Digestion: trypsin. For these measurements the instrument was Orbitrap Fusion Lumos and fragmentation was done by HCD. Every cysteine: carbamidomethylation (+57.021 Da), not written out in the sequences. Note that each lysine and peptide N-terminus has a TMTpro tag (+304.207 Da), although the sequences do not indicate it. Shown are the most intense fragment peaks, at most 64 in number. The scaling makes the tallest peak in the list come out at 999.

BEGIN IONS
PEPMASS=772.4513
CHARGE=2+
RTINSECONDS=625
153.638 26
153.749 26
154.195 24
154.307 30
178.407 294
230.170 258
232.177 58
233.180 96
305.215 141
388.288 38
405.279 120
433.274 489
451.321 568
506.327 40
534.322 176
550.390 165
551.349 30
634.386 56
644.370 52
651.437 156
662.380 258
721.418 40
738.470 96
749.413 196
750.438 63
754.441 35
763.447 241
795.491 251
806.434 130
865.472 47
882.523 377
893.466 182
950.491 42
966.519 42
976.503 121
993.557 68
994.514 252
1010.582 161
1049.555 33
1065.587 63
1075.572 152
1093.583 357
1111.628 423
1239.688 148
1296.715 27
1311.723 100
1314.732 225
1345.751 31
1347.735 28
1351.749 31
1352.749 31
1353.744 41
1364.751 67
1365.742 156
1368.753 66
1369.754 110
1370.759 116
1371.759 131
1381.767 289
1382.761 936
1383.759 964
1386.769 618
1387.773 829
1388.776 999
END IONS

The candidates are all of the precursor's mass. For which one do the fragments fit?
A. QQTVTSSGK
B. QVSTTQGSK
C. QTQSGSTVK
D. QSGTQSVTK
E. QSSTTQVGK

The answer is C. Matched ions (b and y): 6 for A, 4 for B, 16 for C, 8 for D and 4 for E.

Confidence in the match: confident
Fragment annotation: y1 (451.321), y2 (550.390), y3 (651.437), y4 (738.470), y5 (795.491), y6 (882.523), y7 (1010.582), y8 (1111.628), b1 (433.274), b2 (534.322), b3 (662.380), b4 (749.413), b5 (806.434), b6 (893.466), b7 (994.514), b8 (1093.583), y7-NH3 (993.557), b3-H2O (644.370), b7-H2O (976.503), b8-H2O (1075.572), a1 (405.279), a2 (506.327), a3 (634.386), a4 (721.418), a6 (865.472), a7 (966.519), a8 (1065.587), precursor-H2O 2+ (763.447), whole tag (305.215)